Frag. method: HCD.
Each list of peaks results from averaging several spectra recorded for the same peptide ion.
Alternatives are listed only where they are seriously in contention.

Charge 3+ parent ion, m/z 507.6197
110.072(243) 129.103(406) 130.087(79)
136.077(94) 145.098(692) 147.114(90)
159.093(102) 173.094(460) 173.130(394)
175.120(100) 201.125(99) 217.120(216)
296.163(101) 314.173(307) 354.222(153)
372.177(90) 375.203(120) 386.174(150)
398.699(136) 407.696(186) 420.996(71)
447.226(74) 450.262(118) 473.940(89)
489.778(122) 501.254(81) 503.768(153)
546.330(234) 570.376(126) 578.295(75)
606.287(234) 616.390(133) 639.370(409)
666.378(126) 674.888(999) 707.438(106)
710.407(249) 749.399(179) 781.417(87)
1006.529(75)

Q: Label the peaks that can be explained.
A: 175.120 is y1, 570.376 is y5, 707.438 is y6, 354.222 is y6++, 546.330 is y9++, 639.370 is y10++, 674.888 is y11++, 450.262 is y11+++, 710.407 is y12++, 473.940 is y12+++, 173.094 is b2, 666.378 is y11-NH3++, 145.098 is a2, 110.072 is imm(H), 159.093 is imm(W)

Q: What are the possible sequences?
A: TAAWLRDHGKLPR (99%)